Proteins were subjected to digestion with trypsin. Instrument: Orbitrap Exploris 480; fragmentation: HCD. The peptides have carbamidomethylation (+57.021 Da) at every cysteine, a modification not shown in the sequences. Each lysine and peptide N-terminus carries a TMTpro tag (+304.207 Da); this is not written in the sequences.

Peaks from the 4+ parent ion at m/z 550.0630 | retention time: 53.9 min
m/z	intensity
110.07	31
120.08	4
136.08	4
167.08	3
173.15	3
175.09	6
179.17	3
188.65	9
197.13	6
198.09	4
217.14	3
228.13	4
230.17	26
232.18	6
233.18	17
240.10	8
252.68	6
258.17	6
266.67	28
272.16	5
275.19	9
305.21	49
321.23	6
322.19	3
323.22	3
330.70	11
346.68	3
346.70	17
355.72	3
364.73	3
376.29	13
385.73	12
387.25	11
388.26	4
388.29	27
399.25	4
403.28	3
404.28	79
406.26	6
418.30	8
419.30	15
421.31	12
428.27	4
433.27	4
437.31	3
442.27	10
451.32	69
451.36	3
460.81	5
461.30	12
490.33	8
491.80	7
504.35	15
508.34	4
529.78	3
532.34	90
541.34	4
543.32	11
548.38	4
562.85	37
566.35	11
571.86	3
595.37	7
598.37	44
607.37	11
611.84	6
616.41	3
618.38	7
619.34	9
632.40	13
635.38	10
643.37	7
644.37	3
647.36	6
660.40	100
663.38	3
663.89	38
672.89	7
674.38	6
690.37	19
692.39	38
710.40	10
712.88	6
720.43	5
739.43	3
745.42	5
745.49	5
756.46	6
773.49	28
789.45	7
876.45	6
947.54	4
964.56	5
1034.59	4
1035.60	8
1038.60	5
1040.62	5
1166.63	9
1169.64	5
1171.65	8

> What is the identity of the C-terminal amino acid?
K, lysine.

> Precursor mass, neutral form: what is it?
Taking the proton mass 1.00728 off the m/z and then multiplying by 4 gives 2196.223 Da.

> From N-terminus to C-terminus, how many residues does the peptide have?
Number of residues: 11.

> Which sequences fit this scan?
  VQQLMAKGS[Phospho]DK | very high, 99%

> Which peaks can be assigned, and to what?
m/z 660.40: b3
m/z 532.34: b2
m/z 404.28: b1
m/z 451.32: y1
m/z 305.21: tag ion
m/z 598.37: y6-H3PO4²⁺
m/z 692.39: y4-H3PO4
m/z 663.89: y7-H3PO4²⁺
m/z 562.85: y5-H3PO4²⁺
m/z 773.49: b4
m/z 346.70: y4-H3PO4²⁺
m/z 504.35: a2
m/z 376.29: a1
m/z 632.40: a3
m/z 566.35: y2
m/z 490.33: internal KG
m/z 643.37: b3-NH3
m/z 611.84: y5²⁺
m/z 756.46: b4-NH3
m/z 712.88: y7²⁺
m/z 647.36: y6²⁺
m/z 720.43: y8-H3PO4²⁺
m/z 745.49: a4

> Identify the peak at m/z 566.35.
The peak at m/z 566.35 is assigned to y2, which represents the last 2 residues (DK), charge 1+.

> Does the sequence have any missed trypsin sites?
1; cleavage was missed after K7.

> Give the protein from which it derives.
Eukaryotic translation initiation factor 4 gamma 1 (EIF4G1, Q04637), residues 1020 to 1030.